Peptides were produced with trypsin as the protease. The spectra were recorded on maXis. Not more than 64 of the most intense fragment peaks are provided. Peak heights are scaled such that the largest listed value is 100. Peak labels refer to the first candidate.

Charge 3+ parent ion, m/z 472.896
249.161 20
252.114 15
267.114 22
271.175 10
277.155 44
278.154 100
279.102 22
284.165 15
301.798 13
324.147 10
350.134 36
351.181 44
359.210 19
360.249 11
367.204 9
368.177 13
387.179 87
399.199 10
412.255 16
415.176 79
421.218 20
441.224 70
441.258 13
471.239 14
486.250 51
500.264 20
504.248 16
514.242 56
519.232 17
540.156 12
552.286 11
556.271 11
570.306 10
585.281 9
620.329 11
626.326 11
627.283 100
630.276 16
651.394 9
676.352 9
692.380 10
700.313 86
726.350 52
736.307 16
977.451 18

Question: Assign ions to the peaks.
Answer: 278.15 is y2+, 627.28 is y5+, 415.18 is int(YGGH), 726.35 is y6+, 277.16 is b2+, 350.13 is int(ADY), 249.16 is a2+, 977.45 is y9+

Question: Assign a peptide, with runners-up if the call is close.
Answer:
  YIYGGHVADYMK (0.99)

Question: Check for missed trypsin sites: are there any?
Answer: There are none.

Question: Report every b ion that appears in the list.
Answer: b2.

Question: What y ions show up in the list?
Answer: y2, y5, y6 and y9.